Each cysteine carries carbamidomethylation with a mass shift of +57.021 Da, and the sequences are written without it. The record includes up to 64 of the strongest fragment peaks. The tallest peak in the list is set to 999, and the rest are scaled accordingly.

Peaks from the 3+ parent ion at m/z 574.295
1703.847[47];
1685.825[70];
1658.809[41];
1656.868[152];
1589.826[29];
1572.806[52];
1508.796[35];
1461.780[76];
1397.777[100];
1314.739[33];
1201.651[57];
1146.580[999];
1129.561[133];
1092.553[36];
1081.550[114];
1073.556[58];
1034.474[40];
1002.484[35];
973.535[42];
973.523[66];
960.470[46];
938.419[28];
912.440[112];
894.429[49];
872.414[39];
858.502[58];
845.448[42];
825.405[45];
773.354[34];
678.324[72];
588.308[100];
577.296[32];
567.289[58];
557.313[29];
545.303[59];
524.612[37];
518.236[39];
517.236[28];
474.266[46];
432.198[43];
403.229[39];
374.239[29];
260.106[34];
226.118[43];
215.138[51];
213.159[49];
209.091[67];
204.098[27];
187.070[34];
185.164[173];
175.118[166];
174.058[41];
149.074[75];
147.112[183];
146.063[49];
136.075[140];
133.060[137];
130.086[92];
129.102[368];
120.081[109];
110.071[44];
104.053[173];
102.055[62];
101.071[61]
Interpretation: MQM(+15.99)LKLDKENAIDR
ID confidence: tentative, 50%
Also possible: MQM(+15.99)LKLDKENALDR [tentative, 50%]
The sequence fits with Ile and with Leu.
Measured neutral mass: 1719.863 Da
Annotation (top candidate): immonium Q 101.071, immonium E 102.055, immonium M 104.053, y1+ 175.118, b2+ 260.106, y3+ 403.229, y4+ 474.266, b9++ 567.289, y5+ 588.308, y7+ 845.448, y8+ 960.470, y9+ 1073.556, y10+ 1201.651, y11+ 1314.739, y12-CH4SO+ 1397.777, y12+ 1461.780, y13-NH3+ 1572.806, y13+ 1589.826

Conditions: This sample is of Homo sapiens origin. The proteins were cleaved with trypsin. Mass spectrometer: Q Exactive. Fragments with a clear isotope pattern were recalculated as singly charged ions.